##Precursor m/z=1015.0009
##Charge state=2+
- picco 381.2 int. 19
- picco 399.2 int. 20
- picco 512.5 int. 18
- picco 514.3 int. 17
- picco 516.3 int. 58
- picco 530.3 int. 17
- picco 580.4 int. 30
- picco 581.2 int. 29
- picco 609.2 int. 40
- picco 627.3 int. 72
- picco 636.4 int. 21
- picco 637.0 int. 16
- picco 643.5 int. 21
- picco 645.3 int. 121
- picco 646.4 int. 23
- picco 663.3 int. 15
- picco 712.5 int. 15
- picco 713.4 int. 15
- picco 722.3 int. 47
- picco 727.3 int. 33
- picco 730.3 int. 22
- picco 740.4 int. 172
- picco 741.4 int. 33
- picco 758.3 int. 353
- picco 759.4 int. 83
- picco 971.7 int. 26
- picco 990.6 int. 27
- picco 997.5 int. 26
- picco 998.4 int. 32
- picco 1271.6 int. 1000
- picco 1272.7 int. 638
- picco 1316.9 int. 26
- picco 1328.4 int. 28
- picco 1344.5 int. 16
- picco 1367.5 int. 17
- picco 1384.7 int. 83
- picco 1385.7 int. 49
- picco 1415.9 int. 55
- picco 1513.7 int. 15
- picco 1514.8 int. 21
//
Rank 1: DLSDTIIPPSPVMFPEDR
Certainty: strong
Monoisotopic mass: 2027.9874 Da; Mass error: -0.1 ppm; Bonds covered: 5 of 17; Neutral mass: 2027.987 Da; Stretches of unproven order: D1-I6, P8-S10, P11-M13, P15-R18
Labelled peaks: b5-H2O at 514.3; y4 at 516.3; b6-H2O at 627.3; y11^2+ at 636.4; b6 at 645.3; y5 at 663.3; a7 at 730.3; b7-H2O at 740.4; b7-H2O M+1 at 741.4; b7 at 758.3; b7 M+1 at 759.4; y8 at 990.6; y11 at 1271.6; y11 M+1 at 1272.7; y12 at 1384.7; y12 M+1 at 1385.7; b14 at 1513.7

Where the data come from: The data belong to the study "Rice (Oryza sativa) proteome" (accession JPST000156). Origin (species): Oryza sativa. Tryptic digests of cultured rice cell proteins, optionally fractionated by SCX or IEF; nanoLC-MS/MS on an LTQ Orbitrap hybrid ion trap-orbitrap. Cleavage enzyme: trypsin. Acquisition instrument: LTQ Orbitrap. Fragment m/z values are accurate only to about 0.5.